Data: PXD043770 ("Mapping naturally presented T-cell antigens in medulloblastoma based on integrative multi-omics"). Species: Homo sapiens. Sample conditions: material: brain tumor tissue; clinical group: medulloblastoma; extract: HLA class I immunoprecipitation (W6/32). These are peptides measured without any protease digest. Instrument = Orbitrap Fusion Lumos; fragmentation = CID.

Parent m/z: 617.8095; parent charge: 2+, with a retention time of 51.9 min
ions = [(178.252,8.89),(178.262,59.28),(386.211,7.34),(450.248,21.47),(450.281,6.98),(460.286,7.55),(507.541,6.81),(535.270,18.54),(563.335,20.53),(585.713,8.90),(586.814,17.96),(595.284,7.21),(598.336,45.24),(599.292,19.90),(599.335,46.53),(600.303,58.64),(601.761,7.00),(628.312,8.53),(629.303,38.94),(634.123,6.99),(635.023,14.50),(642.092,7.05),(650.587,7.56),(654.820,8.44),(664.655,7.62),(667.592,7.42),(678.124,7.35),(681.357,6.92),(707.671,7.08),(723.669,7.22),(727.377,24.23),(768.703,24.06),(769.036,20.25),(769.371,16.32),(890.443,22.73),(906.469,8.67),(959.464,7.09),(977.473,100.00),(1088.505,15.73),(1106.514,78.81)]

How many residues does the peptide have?
9 residues in total.

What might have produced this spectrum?
KESYELRYF
Probability correct: 99%
Other possibilities: none

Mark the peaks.
b8^2 = 535.270, y4 = 598.336, y5 = 727.377, y6 = 890.443, b7 = 906.469, y7-H2O = 959.464, y7 = 977.473, y8-H2O = 1088.505, y8 = 1106.514

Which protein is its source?
Large ribosomal subunit protein eL22 (RPL22, P35268), residues 107 to 115.

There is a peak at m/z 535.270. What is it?
The peak at m/z 535.270 is assigned to b8^2, which represents the first 8 residues (KESYELRY), charge 2+.

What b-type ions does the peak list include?
b7 and b8.

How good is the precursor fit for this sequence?
Error +1.2 ppm vs. calculated m/z 617.8088.